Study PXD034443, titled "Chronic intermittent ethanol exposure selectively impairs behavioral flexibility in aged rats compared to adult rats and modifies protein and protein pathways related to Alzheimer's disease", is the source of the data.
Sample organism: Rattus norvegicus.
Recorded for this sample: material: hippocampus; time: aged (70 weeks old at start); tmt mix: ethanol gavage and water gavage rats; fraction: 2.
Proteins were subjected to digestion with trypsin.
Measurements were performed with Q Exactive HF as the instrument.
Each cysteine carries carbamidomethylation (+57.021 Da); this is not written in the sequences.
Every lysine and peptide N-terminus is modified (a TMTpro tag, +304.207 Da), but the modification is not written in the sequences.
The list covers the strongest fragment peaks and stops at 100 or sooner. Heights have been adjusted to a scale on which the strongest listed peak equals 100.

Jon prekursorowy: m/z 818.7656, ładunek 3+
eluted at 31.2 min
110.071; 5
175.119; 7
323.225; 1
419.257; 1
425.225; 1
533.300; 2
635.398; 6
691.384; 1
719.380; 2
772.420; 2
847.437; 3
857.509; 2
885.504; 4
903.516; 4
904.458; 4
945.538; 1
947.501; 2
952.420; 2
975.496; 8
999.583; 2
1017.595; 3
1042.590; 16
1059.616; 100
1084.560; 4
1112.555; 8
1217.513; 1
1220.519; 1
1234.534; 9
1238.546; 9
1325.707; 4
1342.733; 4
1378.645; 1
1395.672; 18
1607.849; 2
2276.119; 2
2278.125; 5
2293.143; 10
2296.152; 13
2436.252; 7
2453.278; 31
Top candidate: NNWQGAHPADPGNRPHLIR
Certainty: very strong
Modifications: only the fixed ones
Theoretical neutral mass: 2453.2749 Da
Precursor mass error: +0.0 ppm
Share of listed intensity explained: 65%
Cleavages seen: 10 of 18
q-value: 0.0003
Residues whose order the peaks leave open: P8-D10, P11-R14, P15-I18
Ions assigned:
Imm-H 110.071
y1+ 175.119
b1+ 419.257
int(PGNR) 425.225
b2+ 533.300
y5+ 635.398
a3+ 691.384
b3+ 719.380
b4+ 847.437
b5+ 904.458
y8-NH3+ 945.538
a6+ 947.501
b6+ 975.496
y9-NH3+ 1042.590
y9+ 1059.616
a7+ 1084.560
b7+ 1112.555
y12-NH3+ 1325.707
y12+ 1342.733
b10-NH3+ 1378.645
b10+ 1395.672
y15+ 1607.849